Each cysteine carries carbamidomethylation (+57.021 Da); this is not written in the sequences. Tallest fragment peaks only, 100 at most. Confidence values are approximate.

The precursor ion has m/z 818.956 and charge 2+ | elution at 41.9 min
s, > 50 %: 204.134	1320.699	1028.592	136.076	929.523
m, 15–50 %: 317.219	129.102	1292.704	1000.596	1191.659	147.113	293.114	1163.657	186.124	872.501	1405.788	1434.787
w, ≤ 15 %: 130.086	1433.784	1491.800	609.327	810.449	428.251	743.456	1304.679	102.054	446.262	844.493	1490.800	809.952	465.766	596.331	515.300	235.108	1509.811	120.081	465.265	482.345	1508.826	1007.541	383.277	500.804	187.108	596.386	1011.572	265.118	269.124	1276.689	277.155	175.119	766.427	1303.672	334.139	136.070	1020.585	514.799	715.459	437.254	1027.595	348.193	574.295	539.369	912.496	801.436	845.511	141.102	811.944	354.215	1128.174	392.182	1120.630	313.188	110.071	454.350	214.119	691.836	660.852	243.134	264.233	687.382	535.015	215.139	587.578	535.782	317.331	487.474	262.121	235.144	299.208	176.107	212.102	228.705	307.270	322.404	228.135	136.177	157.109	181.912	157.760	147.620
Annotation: 147.113 = y1 +K, 204.134 = y2 +G, 317.219 = y3 +I, 446.262 = y4 +E, 609.327 = y5 +Y, 383.277 = b3 +RLI, 482.345 = b4 +V, 539.369 = b5 +G, 596.386 = b6 +G, 743.456 = b7 +F, 872.501 = b8 +E, 929.523 = b9 +G, 465.265 = b9²⁺, 1028.592 = b10 +V, 514.799 = b10²⁺, 1191.659 = b11 +Y, 596.331 = b11²⁺, 1320.699 = b12 +E, 660.852 = b12²⁺, 1433.784 = b13 +I, 1490.800 = b14 +G, 129.102 = y1-H2O, 130.086 = y1-NH3, 186.124 = y2-H2O, 187.108 = y2-NH3, 299.208 = y3-H2O, 428.251 = y4-H2O, 912.496 = b9-NH3, 1011.572 = b10-NH3, 1303.672 = b12-NH3, 454.350 = a4, 715.459 = a7, 1000.596 = a10, 1163.657 = a11, 1292.704 = a12, 1405.788 = a13, 809.952 = precursor-H2O²⁺, 810.449 = precursor-NH3²⁺, 214.119 = int VGG, 215.139 = int EI-CO, 243.134 = int EI, 262.121 = int GGF, 265.118 = int YE-CO, 293.114 = int YE, 334.139 = int GFE, 392.182 = int VYE, 102.054 = imm(E), 120.081 = imm(F), 136.076 = imm(Y), 465.766 = b9²⁺ iso1, 1434.787 = b13 iso1, 1491.800 = b14 iso1
Candidate: RLIVGGFEGVYEIGK
Confidence in the match: 0.99
Also possible: n/a
PTMs: none
Elemental formula: C76H121N19O21
Calculated mass: 1635.8984 Da
Matched intensity: 82%
Bonds covered: 12 of 14
Organism: Prevotella intermedia
Observed mass: 1635.897 Da

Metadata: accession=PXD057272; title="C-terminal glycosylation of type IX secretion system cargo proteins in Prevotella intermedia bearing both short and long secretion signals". Sampled organism(s): Prevotella intermedia ATCC 25611 = DSM 20706. Sample details: strain: ATCC 25611; medium: brain-heart infusion and tryptic soy broth with hemin, vitamin K and cysteine; time: 24 h growth. The enzyme used for digestion was trypsin. Tandem mass spectra were obtained on Orbitrap Fusion Lumos.